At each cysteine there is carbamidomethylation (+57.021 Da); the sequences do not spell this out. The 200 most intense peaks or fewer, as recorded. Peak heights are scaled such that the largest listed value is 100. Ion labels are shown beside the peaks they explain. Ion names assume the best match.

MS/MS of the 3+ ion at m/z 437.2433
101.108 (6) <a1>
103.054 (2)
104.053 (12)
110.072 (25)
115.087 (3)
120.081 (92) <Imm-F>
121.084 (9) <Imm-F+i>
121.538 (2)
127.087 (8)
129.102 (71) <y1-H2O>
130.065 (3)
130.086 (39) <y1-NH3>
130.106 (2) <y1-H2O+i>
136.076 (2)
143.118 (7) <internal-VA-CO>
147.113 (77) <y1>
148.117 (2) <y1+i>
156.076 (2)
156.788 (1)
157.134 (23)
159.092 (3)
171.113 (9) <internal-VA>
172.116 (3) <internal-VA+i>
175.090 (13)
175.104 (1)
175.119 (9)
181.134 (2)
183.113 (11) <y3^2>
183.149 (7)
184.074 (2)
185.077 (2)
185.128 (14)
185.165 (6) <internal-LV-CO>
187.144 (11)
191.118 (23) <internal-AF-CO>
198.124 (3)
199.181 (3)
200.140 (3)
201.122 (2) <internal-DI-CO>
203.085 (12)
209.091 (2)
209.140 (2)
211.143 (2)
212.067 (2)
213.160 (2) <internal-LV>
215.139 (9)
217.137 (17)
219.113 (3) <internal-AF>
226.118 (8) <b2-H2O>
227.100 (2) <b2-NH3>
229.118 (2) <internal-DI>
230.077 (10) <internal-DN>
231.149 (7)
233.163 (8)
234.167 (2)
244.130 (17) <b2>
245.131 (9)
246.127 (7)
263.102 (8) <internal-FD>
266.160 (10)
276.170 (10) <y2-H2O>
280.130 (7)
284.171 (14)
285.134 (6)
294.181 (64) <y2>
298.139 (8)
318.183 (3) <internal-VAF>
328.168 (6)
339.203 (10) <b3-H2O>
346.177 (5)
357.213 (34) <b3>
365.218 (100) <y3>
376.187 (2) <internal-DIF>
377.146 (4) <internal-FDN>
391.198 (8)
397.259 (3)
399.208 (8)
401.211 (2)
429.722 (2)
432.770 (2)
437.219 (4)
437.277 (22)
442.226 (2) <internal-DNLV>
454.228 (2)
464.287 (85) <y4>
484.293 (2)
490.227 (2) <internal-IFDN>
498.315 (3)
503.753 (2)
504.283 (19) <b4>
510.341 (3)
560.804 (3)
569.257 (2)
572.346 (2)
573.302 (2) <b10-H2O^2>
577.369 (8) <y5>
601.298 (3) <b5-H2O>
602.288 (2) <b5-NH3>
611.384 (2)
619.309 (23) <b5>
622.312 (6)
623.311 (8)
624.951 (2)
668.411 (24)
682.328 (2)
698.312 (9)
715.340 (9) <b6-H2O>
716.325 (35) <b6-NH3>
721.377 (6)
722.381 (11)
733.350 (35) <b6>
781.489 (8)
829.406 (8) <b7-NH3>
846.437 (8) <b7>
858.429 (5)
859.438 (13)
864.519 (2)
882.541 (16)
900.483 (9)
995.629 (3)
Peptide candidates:
1. KDIFDNLVAFK | near certain, 99%
Monoisotopic mass: 1308.7078 Da
Explained intensity: 64%
Bond coverage: 9 of 10
From protein: Peptidase M3A/M3B catalytic domain-containing protein (NEMVEDRAFT_v1g178888, A7RJZ8)
Location: 103-113
Taxon: Nematostella vectensis
Residues the ladder does not order: K1-D2

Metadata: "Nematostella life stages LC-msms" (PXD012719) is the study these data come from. Source organism: Nematostella vectensis. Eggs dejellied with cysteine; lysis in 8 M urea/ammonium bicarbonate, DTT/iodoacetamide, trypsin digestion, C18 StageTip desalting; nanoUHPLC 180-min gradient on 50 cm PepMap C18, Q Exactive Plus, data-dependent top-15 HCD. Protease for the digest: trypsin. The software merged each recognised isotope cluster into one peak at charge 1.